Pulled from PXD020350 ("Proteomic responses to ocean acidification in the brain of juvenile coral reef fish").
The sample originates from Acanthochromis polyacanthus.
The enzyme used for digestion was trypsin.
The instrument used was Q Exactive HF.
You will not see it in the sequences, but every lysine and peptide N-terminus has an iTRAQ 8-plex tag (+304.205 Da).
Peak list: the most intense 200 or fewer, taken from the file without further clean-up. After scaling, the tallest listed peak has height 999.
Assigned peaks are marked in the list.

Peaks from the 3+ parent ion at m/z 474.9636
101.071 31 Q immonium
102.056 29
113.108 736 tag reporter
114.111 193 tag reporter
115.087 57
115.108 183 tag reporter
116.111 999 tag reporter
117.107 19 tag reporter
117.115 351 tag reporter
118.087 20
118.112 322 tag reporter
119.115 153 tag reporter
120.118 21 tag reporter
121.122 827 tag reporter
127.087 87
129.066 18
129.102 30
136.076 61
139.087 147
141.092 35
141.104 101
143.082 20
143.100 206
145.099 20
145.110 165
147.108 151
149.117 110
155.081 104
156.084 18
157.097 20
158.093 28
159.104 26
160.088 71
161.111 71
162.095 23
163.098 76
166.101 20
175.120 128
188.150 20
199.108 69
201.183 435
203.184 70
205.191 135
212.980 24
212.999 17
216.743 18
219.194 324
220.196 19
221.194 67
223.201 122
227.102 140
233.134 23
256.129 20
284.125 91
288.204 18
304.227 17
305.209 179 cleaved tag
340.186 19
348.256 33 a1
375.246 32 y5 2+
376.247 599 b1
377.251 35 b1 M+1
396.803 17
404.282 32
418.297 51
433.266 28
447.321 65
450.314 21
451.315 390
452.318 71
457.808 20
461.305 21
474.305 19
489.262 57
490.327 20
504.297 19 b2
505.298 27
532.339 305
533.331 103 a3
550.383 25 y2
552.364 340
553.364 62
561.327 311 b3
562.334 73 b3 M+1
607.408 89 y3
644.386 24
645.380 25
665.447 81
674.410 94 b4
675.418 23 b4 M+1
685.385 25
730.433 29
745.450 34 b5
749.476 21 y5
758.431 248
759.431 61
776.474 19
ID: AQGLAAGKV, 70% or AVGPEITK, 15%
Precursor neutral mass: 1421.869 Da